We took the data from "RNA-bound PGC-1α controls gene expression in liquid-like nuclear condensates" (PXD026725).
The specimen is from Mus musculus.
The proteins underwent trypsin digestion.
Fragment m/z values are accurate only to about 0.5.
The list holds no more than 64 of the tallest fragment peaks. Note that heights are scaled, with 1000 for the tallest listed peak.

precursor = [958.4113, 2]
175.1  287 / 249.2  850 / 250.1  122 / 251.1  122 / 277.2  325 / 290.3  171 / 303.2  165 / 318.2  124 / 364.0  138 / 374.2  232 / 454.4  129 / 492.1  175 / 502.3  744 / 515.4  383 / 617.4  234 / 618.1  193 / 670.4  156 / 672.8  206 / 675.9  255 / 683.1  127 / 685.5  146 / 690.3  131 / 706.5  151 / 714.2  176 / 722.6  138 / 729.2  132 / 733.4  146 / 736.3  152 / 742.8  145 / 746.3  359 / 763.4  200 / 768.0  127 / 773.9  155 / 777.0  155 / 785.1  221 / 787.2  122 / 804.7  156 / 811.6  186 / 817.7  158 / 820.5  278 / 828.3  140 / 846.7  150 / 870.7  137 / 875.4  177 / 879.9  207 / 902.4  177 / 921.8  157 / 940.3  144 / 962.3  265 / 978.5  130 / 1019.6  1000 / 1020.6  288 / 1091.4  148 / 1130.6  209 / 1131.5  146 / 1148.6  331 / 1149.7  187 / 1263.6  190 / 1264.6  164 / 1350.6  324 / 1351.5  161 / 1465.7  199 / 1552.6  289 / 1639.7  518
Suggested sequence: IYSSDSDEGSEEDKAQR
Confidence: 0.99
Chemical formula: C76H118N22O36 | Precursor error: +0.1 ppm | Matched intensity: 57% | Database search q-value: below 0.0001 | Taxon: Mus musculus | Residues the ladder does not order: I1-Y2, G9-S10
Peak assignments: y1 175.1 | a2 249.2 | b2 277.2 | y2 303.2 | y3 374.2 | y4 502.3 | y5 617.4 | y12^2 675.9 | y13^2 733.4 | y6 746.3 | y14-H2O^2 768.0 | y14^2 777.0 | y15-H2O^2 811.6 | y15^2 820.5 | y7 875.4 | y9 1019.6 | y9 M+1 1020.6 | y10 1148.6 | y10 M+1 1149.7 | y11 1263.6 | y11 M+1 1264.6 | y12 1350.6 | y12 M+1 1351.5 | y13 1465.7 | y14 1552.6 | y15 1639.7